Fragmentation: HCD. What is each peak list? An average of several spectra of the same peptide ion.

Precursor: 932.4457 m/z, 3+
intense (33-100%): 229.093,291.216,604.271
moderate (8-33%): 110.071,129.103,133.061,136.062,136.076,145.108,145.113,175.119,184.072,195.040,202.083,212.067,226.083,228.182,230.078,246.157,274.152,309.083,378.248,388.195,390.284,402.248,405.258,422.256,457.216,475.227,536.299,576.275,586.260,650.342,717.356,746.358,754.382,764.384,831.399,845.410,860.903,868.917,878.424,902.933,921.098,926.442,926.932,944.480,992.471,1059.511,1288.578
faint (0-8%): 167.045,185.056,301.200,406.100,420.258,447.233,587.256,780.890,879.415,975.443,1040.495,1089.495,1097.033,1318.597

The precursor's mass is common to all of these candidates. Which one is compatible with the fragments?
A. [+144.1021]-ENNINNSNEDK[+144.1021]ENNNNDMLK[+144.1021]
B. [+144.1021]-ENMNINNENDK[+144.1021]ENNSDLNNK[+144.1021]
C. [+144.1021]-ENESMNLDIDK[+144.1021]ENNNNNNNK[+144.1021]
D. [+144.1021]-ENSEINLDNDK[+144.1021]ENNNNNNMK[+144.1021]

Option D: [+144.1021]-ENSEINLDNDK[+144.1021]ENNNNNNMK[+144.1021].

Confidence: 0.99
Explained peaks:
tag ion: 145.108
int(NS-H2O): 184.072
int(NS): 202.083
int(NN): 229.093
int(DN): 230.078
a1: 246.157
b1: 274.152
y1: 291.216
b2: 388.195
int(K[+144.1021]E): 402.248
y2: 422.256
a3: 447.233
b3-H2O: 457.216
b3: 475.227
y3: 536.299
a4: 576.275
b4-H2O: 586.260
b4-H2O isotope: 587.256
b4: 604.271
y4: 650.342
b5: 717.356
y10++: 754.382
y5: 764.384
b11++: 780.890
b6: 831.399
b12++: 845.410
y12++: 868.917
y6: 878.424
y6 isotope: 879.415
b7: 944.480
y7-NH3: 975.443
y7: 992.471
b8: 1059.511
y8-NH3: 1089.495
b10: 1288.578